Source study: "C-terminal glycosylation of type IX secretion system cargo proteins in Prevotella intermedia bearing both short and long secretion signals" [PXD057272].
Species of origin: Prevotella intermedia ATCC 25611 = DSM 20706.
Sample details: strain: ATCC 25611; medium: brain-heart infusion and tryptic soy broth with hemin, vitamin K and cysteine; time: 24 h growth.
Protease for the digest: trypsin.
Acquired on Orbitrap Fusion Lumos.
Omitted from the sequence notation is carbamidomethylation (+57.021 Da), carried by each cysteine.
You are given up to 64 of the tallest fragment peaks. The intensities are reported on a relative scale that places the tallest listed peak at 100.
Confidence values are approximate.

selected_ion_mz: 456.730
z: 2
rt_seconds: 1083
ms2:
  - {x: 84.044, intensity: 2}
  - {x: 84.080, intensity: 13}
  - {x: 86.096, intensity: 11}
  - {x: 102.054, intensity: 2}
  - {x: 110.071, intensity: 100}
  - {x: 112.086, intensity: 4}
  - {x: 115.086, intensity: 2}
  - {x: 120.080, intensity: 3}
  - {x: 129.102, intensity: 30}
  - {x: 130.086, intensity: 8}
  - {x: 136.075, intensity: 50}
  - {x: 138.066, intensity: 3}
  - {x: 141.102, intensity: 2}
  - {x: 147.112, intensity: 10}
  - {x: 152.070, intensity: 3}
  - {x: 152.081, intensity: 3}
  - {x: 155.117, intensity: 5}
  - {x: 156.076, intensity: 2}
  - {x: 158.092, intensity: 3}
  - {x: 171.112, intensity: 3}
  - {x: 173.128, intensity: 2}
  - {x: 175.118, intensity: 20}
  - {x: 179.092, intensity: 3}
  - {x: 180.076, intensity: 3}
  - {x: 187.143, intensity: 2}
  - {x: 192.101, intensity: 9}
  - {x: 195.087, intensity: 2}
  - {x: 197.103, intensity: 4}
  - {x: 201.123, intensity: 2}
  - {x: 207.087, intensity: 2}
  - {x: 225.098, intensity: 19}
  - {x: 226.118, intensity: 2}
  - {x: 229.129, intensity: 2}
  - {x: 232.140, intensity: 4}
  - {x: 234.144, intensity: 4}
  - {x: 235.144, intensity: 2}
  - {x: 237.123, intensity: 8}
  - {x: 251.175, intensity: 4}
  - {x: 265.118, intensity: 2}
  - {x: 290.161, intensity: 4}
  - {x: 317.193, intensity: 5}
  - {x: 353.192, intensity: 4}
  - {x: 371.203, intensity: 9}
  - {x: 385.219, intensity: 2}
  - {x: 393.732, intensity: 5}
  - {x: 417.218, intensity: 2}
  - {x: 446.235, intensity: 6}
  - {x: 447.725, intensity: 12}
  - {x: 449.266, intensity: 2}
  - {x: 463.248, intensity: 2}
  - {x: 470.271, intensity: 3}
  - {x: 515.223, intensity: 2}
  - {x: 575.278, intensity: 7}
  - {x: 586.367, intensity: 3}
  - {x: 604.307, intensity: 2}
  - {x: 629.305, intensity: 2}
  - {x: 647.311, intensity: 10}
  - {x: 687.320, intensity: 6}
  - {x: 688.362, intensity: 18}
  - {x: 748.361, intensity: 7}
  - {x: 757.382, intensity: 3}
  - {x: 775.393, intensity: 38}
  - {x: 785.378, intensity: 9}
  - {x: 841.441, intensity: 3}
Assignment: HSLEEAAR - 99%
Modifications: none
Elemental formula: C37H61N13O14
Calculated monoisotopic mass: 911.4461 Da
Share of listed intensity explained: 50%
Source protein: Cell division protein FtsZ (ftsZ, A0A1P8JI24)
Position in protein: 341-348
Species: Prevotella intermedia
Observed mass: 911.445 Da
Residues the ladder does not order: none
Fragment ions: {"imm E-H2O": 84.044, "imm L/I": 86.096, "imm E": 102.054, "imm H": 110.071, "imm R-NH3": 112.086, "y1-NH3": 158.092, "internal-SL-CO": 173.128, "y1": 175.118, "a2": 197.103, "internal-SL": 201.123, "b2-H2O": 207.087, "b2": 225.098, "y2-NH3": 229.129, "y3": 317.193, "y4": 446.235, "p-H2O^2+": 447.725, "y5": 575.278, "y6": 688.362, "y7-H2O": 757.382, "y7": 775.393}